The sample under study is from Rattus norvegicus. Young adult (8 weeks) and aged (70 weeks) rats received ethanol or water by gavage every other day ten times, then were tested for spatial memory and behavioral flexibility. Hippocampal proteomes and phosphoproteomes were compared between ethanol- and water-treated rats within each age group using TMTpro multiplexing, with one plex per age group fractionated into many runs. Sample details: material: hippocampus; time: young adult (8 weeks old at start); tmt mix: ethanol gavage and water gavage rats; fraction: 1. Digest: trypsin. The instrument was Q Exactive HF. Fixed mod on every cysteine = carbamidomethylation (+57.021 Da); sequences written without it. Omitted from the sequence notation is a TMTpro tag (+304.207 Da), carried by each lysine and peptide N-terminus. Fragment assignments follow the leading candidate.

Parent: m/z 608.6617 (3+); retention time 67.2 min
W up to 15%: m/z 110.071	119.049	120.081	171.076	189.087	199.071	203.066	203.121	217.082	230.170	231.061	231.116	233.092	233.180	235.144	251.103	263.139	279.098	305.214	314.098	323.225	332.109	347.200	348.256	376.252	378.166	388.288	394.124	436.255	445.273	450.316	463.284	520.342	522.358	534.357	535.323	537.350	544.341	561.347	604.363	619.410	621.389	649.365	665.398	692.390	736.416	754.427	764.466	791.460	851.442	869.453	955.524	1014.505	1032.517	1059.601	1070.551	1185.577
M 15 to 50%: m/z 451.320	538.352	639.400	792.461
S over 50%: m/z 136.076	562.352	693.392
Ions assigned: 451.32: y1; 538.35: y2; 639.40: y3; 754.43: y4; 869.45: y5; 1032.52: y6; 376.25: b1; 463.28: b2; 562.35: b3; 693.39: b4; 792.46: b5; 955.52: b6; 1070.55: b7; 1185.58: b8; 520.34: y2-H2O; 621.39: y3-H2O; 736.42: y4-H2O; 851.44: y5-H2O; 1014.51: y6-H2O; 445.27: b2-H2O; 544.34: b3-H2O; 348.26: a1; 534.36: a3; 665.40: a4; 764.47: a5; 171.08: int. TS-H2O; 189.09: int. TS; 199.07: int. DT-H2O; 203.07: int. DD-CO; 203.12: int. VM-CO; 217.08: int. DT; 231.06: int. DD; 231.12: int. VM; 235.14: int. VY-CO; 251.10: int. YD-CO; 263.14: int. VY; 279.10: int. YD; 314.10: int. DDT-H2O; 332.11: int. DDT; 378.17: int. VYD; 394.12: int. YDD; 136.08: Imm-Y; 305.21: tag ion
Candidate: ASVMVYDDTSK (0.99)
Modifications: only the fixed ones
Formula: C67[13C]14H132N14[15N]4O26S
Calculated monoisotopic mass: 1822.9632 Da
Error: +0.0 ppm
Share of listed intensity explained: 91%
Bonds covered: 10 of 10
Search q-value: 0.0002
Observed mass: 1822.963 Da
Residues whose order the peaks leave open: none